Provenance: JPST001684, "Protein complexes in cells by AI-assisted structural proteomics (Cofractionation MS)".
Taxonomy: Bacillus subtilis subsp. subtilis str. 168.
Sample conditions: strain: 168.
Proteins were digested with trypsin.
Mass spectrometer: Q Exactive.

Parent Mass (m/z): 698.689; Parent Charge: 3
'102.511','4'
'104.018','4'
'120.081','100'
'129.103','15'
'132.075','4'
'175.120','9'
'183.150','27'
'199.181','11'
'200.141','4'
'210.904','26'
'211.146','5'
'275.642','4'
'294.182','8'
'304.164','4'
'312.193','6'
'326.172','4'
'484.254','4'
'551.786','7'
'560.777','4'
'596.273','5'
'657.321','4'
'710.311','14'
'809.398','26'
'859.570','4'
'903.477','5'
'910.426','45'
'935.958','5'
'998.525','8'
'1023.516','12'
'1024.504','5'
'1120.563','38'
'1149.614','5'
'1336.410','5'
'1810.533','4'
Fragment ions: 120.081 imm. F, 175.120 y1, 183.150 int(PL-28), 211.146 int(PL), 294.182 int(PLT-18), 304.164 y2, 312.193 int(PLT), 326.172 int(PLD), 551.786 y9-18^2, 560.777 y9^2, 596.273 y4, 710.311 y5, 910.426 y7, 1023.516 y8, 1120.563 y9
Match: EPKPLDFFPLTVNYEER
Reliability: 90%
Alternatives: -
Mods: none
Formula: C98H144N22O29
Calculated monoisotopic mass: 2093.0470 Da
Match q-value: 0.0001
From protein: Polyribonucleotide nucleotidyltransferase (pnp, P50849)
Measured neutral mass: 2093.045 Da